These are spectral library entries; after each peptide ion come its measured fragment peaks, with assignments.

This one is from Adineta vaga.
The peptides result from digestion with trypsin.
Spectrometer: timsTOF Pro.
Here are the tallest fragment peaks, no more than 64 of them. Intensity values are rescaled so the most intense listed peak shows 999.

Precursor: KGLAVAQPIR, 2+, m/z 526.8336
```text
223.157 67
271.216 32 = a3
281.198 66 = b3-18
284.197 43 = internal LAV
299.172 31 = internal VAQ
299.208 61 = b3
311.206 30
342.251 46 = a4
353.220 87 = b4-17
355.192 52
368.231 254 = y3-17
370.232 26
370.245 138 = b4
371.254 29
378.669 42
383.168 42
385.252 108 = y3
402.184 23
411.190 31
413.256 29
417.214 24
424.293 49
440.289 27
441.286 35
441.321 71 = a5
469.315 153 = b5
496.287 31 = y4-17
504.242 24
509.815 24
513.313 133 = y4
517.831 65 = p-18^2+
518.325 130 = p-17^2+
520.261 45
528.739 76
530.305 51
540.345 56 = b6
580.343 25
584.351 901 = y5
594.373 146
611.311 45
612.318 48
641.312 60
642.295 25
643.388 65
650.397 44 = b7-18
666.385 46 = y6-17
668.412 79 = b7
683.419 723 = y6
709.370 32
737.429 57 = y7-17
754.431 27
754.459 859 = y7
764.449 42
803.420 259
867.538 339 = y8
868.456 29
869.405 50
869.559 77
878.544 24 = b9
916.504 89
917.492 47
924.561 999 = y9
934.548 38
1040.527 33
```
Certainty: 0.99

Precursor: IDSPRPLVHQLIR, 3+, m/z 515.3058
```text
255.061 58
299.173 75
303.147 86
324.081 109
326.135 62
333.682 59 = b6^2+
376.179 90
395.156 65
401.291 169 = y3
421.565 60
423.153 81
439.273 93 = y11^3+
439.610 127 = y11^3+ isotope
445.278 119
457.731 65
464.257 66
467.222 212
471.612 68
473.239 182
476.737 59
481.252 66
481.754 70
486.234 74
506.246 61
508.293 93 = b9^2+
529.345 462 = y4
531.349 74
569.306 147 = b5
587.264 60
592.349 252
604.287 188
614.889 304 = y10^2+
637.361 59
644.680 77
649.887 72 = y11-17^2+
650.397 168
654.891 88
658.404 572 = y11^2+
666.409 315 = y5
691.411 138
693.397 214
706.913 62 = y12-18^2+
707.406 293 = y12-17^2+
715.916 834 = y12^2+
716.417 999 = y12^2+ isotope
741.285 73
747.405 63
751.354 192
751.441 109
765.428 93
779.444 192 = b7
802.457 74
803.440 96
804.426 158
804.455 63
821.451 448
850.520 116 = a8
854.358 133
864.437 93
878.511 214 = b8
903.481 60
934.530 147
961.490 123
975.612 260 = y8
```
Certainty: 0.99